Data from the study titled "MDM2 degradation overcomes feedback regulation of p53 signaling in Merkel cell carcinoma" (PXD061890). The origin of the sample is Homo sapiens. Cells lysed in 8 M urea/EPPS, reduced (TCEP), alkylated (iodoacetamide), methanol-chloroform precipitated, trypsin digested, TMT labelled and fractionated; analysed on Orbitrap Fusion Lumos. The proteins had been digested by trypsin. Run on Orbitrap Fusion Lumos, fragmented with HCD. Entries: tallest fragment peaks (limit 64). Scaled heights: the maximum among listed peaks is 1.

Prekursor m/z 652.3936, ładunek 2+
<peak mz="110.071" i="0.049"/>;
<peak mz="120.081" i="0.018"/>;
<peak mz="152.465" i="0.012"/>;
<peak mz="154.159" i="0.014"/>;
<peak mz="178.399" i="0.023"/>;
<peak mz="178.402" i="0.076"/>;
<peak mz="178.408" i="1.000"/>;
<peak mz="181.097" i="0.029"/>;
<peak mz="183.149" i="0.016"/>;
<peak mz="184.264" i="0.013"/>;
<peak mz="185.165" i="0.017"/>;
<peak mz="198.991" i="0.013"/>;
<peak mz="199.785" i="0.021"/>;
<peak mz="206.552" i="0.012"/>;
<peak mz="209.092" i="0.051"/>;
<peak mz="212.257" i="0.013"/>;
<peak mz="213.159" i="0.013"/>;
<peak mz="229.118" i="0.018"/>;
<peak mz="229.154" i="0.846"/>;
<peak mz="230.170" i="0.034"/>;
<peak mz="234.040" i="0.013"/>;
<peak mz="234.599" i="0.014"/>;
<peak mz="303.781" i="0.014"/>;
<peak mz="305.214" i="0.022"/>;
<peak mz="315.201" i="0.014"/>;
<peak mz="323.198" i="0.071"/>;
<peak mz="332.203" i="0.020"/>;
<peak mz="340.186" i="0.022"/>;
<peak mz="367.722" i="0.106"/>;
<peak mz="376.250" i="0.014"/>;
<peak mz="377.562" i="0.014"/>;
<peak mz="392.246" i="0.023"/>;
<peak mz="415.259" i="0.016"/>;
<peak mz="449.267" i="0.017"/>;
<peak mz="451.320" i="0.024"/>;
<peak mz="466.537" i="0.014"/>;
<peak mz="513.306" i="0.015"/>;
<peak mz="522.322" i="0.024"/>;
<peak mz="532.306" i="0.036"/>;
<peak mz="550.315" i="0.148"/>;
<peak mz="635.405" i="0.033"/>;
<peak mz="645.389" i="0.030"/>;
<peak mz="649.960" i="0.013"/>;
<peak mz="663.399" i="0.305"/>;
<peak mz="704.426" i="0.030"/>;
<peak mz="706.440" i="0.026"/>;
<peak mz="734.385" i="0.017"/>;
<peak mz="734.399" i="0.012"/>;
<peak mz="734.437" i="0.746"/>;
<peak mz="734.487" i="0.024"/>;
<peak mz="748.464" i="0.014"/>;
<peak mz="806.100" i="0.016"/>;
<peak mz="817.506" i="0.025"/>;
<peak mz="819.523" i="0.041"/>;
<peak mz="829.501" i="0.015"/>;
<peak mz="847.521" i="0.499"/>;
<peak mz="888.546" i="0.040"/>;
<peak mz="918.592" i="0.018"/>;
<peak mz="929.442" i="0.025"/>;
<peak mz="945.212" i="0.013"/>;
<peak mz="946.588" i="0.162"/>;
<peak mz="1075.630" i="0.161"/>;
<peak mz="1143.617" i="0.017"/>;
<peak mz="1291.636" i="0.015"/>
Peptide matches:
* [TMTpro]-SGTLALVEPL (almost certain)
Modified residues: a TMTpro tag on the N-terminus
Formula: C53[13C]7H103N11[15N]2O18
Precursor error: +0.5 ppm
Matched intensity: 61%
Cleavages seen: 8 of 9
From protein: NAD(+) hydrolase SARM1 (SARM1, Q6SZW1)
Residues the ladder does not order: P9-L10
Peak labels: 185.165 (int(LV-CO)) | 213.159 (int(LV)) | 229.118 (int(VE)) | 229.154 (y2) | 305.214 (whole tag) | 340.186 (y3-H2O) | 392.246 (b1) | 449.267 (b2) | 522.322 (a3) | 532.306 (b3-H2O) | 550.315 (b3) | 635.405 (a4) | 645.389 (b4-H2O) | 663.399 (b4) | 706.440 (a5) | 734.437 (b5) | 819.523 (a6) | 847.521 (b6) | 918.592 (a7) | 946.588 (b7) | 1075.630 (b8)